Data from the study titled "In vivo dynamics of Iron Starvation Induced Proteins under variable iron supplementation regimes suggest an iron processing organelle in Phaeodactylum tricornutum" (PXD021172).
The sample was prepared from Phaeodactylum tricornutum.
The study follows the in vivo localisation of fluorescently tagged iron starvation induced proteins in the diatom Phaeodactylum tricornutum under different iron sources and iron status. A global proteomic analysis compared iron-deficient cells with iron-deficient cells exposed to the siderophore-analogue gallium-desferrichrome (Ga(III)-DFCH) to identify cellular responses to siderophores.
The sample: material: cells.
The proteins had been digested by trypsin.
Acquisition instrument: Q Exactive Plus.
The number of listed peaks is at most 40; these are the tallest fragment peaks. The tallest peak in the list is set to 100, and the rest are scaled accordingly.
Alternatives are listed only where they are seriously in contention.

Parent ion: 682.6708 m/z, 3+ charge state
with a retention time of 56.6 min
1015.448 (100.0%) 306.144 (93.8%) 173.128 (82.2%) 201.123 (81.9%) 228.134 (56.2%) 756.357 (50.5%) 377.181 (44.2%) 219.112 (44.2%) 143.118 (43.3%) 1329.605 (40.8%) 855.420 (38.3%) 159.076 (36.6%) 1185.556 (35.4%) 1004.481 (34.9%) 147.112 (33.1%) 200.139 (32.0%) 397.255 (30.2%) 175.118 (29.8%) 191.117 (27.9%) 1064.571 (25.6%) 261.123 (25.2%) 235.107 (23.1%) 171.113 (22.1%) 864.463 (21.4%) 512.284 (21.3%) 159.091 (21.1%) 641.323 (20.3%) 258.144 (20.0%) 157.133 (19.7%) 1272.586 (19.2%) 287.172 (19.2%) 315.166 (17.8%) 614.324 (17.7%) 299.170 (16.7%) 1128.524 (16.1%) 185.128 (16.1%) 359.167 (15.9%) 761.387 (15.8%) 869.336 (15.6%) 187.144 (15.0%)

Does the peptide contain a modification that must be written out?
Yes, it bears carbamidomethylation on C13.

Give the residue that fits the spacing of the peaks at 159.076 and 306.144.
The observed gap, 147.068, agrees with the residue mass of phenylalanine (F), 147.068.

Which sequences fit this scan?
SAFALGGLGSGIC[+57.0215]VDEDHLK
Confidence in the match: 0.99
Next best: none in contention

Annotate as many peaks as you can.
y1 (147.112) | y3 (397.255) | y4 (512.284) | y5 (641.323) | y6 (756.357) | y7 (855.420) | y8 (1015.448) | y9 (1128.524) | y10 (1185.556) | y11 (1272.586) | y12 (1329.605) | b2 (159.076) | b3 (306.144) | b4 (377.181) | b4-18 (359.167) | int LG-28 (143.118) | int AL-28 (157.133) | int LG (171.113) | int AL (185.128) | int AF-28 (191.117) | int AF (219.112) | int LGG (228.134) | int LGS (258.144) | int ALGG (299.170) | int GLGS (315.166)

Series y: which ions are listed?
y1, y3, y4, y5, y6, y7, y8, y9, y10, y11 and y12.

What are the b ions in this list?
b2, b3 and b4.

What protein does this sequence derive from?
Carbamoyl phosphate synthase arginine-specific large chain (PHATRDRAFT_24195, B7GEG8), residues 542 to 561.

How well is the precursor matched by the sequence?
The computed m/z is 682.6702; the error is therefore +0.9 ppm.